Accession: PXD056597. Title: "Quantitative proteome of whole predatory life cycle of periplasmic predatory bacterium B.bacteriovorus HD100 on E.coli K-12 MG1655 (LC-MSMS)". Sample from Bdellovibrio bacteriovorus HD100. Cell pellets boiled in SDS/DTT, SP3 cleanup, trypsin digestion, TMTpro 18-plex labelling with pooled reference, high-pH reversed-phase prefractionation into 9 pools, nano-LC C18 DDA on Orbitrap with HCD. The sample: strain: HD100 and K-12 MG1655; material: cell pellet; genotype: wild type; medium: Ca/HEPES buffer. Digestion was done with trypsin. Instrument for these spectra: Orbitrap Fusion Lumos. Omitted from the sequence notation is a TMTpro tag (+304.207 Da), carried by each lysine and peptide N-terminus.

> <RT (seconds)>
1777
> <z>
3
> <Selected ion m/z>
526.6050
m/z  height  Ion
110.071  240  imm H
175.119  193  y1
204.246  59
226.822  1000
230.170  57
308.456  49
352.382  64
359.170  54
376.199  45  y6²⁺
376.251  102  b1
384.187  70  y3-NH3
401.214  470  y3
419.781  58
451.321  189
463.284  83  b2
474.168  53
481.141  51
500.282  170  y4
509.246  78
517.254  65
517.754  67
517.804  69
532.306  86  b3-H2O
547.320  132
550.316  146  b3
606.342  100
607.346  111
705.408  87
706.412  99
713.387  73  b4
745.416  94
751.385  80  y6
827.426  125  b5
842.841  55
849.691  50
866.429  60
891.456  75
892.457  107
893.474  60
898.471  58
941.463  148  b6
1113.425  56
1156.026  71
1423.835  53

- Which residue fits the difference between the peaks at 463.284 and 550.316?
  The gap equals 87.032 and corresponds to serine (S), which has a residue mass of 87.032.

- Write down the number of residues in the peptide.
  The peptide has 11 residues.

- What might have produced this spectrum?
  - ASSYNNHVPER: 0.99

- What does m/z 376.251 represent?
  The signal at m/z 376.251 is annotated b1: the first residue (A), charge 1+.

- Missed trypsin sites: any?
  No.